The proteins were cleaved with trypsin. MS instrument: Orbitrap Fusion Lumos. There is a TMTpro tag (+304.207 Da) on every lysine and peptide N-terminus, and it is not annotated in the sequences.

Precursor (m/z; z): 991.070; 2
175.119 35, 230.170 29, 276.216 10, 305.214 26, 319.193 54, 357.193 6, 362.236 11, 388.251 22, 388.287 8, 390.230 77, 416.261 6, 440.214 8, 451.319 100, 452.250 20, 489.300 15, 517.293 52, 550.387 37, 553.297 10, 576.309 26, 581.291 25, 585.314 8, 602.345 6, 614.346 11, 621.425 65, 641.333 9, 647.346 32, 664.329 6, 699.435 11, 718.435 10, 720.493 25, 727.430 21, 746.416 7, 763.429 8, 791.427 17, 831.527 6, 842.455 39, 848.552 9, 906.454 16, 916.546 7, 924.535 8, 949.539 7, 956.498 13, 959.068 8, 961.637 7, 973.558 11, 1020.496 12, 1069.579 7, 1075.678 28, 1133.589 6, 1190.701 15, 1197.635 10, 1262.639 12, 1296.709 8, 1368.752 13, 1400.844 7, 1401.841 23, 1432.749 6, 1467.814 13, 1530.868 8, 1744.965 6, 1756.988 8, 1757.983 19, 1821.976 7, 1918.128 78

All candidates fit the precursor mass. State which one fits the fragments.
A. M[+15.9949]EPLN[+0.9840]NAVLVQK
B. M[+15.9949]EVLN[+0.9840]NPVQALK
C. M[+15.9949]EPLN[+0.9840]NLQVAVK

Answer: C

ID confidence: very high
Peaks accounted for: tag ion = 305.214, internal-PLN[+0.9840]N = 440.214, y1 = 451.319, b1 = 452.250, b2-CH4SO = 517.293, y2 = 550.387, a2 = 553.297, b2 = 581.291, b3-CH4SO = 614.346, y3 = 621.425, y4 = 720.493, b4-CH4SO = 727.430, a4 = 763.429, b4 = 791.427, y5-NH3 = 831.527, b5-CH4SO = 842.455, y5 = 848.552, b5 = 906.454, b6-CH4SO = 956.498, prec-CH4SO^2+ = 959.068, y6 = 961.637, b6 = 1020.496, b7-CH4SO = 1069.579, y7 = 1075.678, b7 = 1133.589, y8 = 1190.701, b8-CH4SO = 1197.635, b9-CH4SO = 1296.709, y10 = 1400.844